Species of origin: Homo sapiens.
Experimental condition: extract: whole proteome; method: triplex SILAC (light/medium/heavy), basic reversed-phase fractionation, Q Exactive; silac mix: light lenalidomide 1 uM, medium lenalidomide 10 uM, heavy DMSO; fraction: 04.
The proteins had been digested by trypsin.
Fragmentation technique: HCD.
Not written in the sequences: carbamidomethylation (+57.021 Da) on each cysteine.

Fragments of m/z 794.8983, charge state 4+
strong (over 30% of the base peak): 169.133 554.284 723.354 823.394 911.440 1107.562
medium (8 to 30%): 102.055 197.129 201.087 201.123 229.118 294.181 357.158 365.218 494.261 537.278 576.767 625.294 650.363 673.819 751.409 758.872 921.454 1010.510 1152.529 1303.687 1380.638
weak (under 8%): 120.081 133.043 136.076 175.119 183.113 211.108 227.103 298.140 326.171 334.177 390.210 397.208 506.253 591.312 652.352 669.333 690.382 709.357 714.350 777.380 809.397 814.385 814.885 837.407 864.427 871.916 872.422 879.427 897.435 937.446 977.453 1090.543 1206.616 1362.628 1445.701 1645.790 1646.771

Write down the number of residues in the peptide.
Residues: 29.

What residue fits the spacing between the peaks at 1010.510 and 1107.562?
The gap comes to 97.052. The residue that fits is proline (P), residue mass 97.053.

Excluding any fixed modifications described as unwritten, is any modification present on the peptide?
No, none to report.

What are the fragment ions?
175.119 (y1 +R), 390.210 (y3 +SQ), 537.278 (y4 +F), 650.363 (y5 +I), 751.409 (y6 +T), 911.440 (y7 +C), 1010.510 (y8 +V), 1107.562 (y9 +P), 554.284 (y9++), 1303.687 (y11 +PV), 229.118 (b2 +EV), 326.171 (b3 +P), 897.435 (b9), 1380.638 (b13), 837.407 (b16++ +PPV), 937.446 (b18++ +AE), 1090.543 (y9-NH3), 211.108 (b2-H2O), 879.427 (b9-H2O), 1362.628 (b13-H2O), 102.055 (a1), 201.123 (a2), 169.133 (int. VP-CO), 197.129 (int. VP), 201.087 (int. EA), 227.103 (int. PE), 294.181 (int. PPV), 298.140 (int. AEP), 357.158 (int. PVC), 365.218 (int. PPVA), 397.208 (int. PVAE), 494.261 (int. PPVAE), 591.312 (int. PPVAEP), 120.081 (immonium F), 133.043 (immonium C(cam))

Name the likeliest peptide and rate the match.
EVPGSEAARPEQEPPVAEPVPVCTIFSQR
Assignment confidence: 99%

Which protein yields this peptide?
Trafficking protein particle complex subunit 12 (TRAPPC12, Q8WVT3), residues 138 to 166.

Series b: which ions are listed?
b2, b3, b9, b13, b16 and b18.